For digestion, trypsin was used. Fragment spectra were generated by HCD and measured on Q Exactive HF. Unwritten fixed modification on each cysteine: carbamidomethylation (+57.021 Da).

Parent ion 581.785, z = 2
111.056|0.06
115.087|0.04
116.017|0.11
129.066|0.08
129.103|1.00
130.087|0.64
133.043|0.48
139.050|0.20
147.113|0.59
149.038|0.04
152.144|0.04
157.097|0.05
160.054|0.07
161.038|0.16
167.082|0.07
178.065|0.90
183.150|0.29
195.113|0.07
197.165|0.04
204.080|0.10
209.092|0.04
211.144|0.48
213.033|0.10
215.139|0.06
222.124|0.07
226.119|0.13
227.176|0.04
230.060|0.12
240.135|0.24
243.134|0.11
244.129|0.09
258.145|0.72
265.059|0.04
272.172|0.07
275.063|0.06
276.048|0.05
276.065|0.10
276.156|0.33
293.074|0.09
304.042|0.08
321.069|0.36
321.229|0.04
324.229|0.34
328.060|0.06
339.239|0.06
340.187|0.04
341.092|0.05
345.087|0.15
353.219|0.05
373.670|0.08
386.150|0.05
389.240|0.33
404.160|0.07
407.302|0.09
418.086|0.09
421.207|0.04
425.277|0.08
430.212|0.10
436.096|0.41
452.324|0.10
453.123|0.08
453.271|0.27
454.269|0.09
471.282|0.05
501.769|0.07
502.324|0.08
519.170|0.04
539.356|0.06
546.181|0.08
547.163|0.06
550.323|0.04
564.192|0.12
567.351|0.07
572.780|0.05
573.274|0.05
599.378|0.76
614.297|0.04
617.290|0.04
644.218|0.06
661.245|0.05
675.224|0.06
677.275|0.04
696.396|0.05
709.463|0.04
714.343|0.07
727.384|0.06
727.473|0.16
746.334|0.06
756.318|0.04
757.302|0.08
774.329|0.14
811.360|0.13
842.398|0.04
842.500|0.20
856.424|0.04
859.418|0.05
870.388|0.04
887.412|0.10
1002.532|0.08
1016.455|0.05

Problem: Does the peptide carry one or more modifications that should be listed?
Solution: Yes, as follows: acetylation on the N-terminus.

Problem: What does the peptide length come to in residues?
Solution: It contains 10 residues.

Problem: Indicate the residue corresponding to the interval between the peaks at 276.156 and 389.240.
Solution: The step is 113.084; leucine or isoleucine (L/I) has residue mass 113.084 and matches it.

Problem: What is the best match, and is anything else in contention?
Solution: (ac)-MSSESPLLEK, probability 0.90

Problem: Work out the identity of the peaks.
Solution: {"y1-H2O": 129.10, "y1-NH3": 130.09, "y1": 147.11, "y2-H2O": 258.15, "y2": 276.16, "int(PLL)": 324.23, "y3": 389.24, "int(PLLE)": 453.27, "y4": 502.32, "b5-H2O": 546.18, "b5": 564.19, "p-H2O^2+": 572.78, "p-NH3^2+": 573.27, "y5": 599.38, "b6": 661.25, "a7": 746.33, "b7-H2O": 756.32, "b7": 774.33, "a8": 859.42, "b8": 887.41, "b9": 1016.46}

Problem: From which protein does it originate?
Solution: Protein Mis18-alpha (Mis18a, Q9CZJ6), residues 1 to 10.

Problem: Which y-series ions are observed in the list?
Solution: y1, y2, y3, y4 and y5.

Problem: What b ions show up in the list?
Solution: b5, b6, b7, b8 and b9.